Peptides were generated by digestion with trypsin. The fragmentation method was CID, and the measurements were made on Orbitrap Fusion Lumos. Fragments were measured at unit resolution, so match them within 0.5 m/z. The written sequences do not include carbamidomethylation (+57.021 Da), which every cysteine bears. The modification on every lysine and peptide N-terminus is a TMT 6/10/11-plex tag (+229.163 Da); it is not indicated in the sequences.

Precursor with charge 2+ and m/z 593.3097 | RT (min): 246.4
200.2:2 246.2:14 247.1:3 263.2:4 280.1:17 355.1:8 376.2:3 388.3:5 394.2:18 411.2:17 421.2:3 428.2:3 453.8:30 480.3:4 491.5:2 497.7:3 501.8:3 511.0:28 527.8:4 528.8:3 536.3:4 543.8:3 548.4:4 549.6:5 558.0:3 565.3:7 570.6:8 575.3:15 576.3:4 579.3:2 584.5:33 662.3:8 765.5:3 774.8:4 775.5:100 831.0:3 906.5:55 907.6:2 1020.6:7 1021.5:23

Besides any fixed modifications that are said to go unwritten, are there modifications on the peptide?
Modifications to report: none.

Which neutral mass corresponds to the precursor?
Result 1184.605 Da; calc: (m/z − 1.00728) × 2.

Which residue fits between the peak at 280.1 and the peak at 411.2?
The interval measures 131.1 and matches methionine (M), residue mass 131.0.

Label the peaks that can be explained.
775.5  b5
906.5  b6
584.5  prec-H2O^2
394.2  y3-NH3
280.1  y2
411.2  y3
662.3  b4
1020.6  b7
263.2  y2-NH3
907.6  b6 13C

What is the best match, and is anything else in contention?
1. VFDAIMNF [0.98]

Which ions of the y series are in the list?
y2 and y3.

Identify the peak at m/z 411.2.
Identity of m/z 411.2: y3 - the last 3 residues (MNF), charge 1+.

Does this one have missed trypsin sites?
None.